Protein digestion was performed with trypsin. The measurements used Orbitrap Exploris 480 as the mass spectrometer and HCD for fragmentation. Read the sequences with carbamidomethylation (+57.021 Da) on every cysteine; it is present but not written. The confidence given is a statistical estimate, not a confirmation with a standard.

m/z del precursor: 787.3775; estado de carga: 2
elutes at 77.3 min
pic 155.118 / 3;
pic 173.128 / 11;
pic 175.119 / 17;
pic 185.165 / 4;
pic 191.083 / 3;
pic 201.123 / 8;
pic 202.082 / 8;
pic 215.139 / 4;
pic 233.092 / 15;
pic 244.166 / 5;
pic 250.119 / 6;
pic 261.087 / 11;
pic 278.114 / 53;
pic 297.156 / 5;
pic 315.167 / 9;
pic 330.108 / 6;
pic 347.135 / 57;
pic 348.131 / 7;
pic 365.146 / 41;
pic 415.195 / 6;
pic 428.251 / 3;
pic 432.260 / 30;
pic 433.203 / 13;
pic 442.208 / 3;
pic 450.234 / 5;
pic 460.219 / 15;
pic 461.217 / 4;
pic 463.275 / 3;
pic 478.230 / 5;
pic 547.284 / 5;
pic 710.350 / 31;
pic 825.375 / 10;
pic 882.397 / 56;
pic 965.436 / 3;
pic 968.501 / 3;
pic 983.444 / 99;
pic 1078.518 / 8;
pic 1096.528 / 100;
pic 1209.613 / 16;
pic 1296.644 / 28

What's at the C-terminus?
Arginine, symbol R.

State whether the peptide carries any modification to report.
Modifications to report: none.

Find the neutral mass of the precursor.
From (m/z − 1.00728) × 2 we get 1572.740 Da.

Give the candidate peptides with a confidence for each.
YNSILTGDYDSAVR
Confidence: secure

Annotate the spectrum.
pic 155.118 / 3 none;
pic 173.128 / 11 SI-CO internal;
pic 175.119 / 17 y1;
pic 185.165 / 4 none;
pic 191.083 / 3 none;
pic 201.123 / 8 SI internal;
pic 202.082 / 8 NS internal;
pic 215.139 / 4 LT internal;
pic 233.092 / 15 none;
pic 244.166 / 5 none;
pic 250.119 / 6 a2;
pic 261.087 / 11 b2-NH3;
pic 278.114 / 53 b2;
pic 297.156 / 5 NSI-H2O internal;
pic 315.167 / 9 NSI internal;
pic 330.108 / 6 none;
pic 347.135 / 57 b3-H2O;
pic 348.131 / 7 none;
pic 365.146 / 41 b3;
pic 415.195 / 6 none;
pic 428.251 / 3 NSIL internal;
pic 432.260 / 30 y4;
pic 433.203 / 13 none;
pic 442.208 / 3 none;
pic 450.234 / 5 a4;
pic 460.219 / 15 b4-H2O;
pic 461.217 / 4 none;
pic 463.275 / 3 none;
pic 478.230 / 5 b4;
pic 547.284 / 5 y5;
pic 710.350 / 31 y6;
pic 825.375 / 10 y7;
pic 882.397 / 56 y8;
pic 965.436 / 3 y9-H2O;
pic 968.501 / 3 none;
pic 983.444 / 99 y9;
pic 1078.518 / 8 y10-H2O;
pic 1096.528 / 100 y10;
pic 1209.613 / 16 y11;
pic 1296.644 / 28 y12

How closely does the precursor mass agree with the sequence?
The calculated m/z equals 787.3783; accordingly, the error equals -1.0 ppm.

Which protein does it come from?
Low molecular mass lipoprotein PBMHPC-21 (P09337), residues 38 to 51; it is shared, with other genes numbering 7.